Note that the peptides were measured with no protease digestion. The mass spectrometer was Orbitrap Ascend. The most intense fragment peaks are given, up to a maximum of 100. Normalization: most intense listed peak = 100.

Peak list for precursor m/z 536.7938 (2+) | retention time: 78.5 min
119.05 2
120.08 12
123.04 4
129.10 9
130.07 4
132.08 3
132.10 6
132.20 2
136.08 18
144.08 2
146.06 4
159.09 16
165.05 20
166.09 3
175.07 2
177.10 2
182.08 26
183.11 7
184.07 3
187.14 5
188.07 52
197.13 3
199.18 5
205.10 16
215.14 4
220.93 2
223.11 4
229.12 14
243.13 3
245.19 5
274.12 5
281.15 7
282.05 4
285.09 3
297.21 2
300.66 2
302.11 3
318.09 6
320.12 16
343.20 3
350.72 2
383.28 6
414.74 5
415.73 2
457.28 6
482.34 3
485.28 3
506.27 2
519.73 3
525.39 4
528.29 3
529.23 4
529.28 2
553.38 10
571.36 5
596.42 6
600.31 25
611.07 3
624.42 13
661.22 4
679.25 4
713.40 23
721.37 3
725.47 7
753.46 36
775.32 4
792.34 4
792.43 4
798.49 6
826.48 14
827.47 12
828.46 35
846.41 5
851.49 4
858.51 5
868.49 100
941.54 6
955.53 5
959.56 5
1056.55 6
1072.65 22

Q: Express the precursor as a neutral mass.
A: 1071.573 Da, where the mass equals 2 times (m/z − 1.00728).

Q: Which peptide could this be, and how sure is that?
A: ILRVAAEDW
Conf.: near certain

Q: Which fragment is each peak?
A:
- Imm-W, 159.09
- a2, 199.18
- y1, 205.10
- y2-H2O, 302.11
- y2, 320.12
- b3, 383.28
- b4, 482.34
- a5, 525.39
- b5, 553.38
- a6, 596.42
- b6, 624.42
- a7, 725.47
- b7, 753.46
- y7, 846.41
- b8, 868.49

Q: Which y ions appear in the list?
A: y1, y2 and y7.

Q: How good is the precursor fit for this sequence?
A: The error is +1.6 ppm, given a calculated m/z of 536.7929.

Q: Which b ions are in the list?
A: b3, b4, b5, b6, b7 and b8.

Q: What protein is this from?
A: Immunoglobulin alpha-2 heavy chain (P0DOX2), residues 399 to 407; the same sequence is also encoded elsewhere (other genes: 2).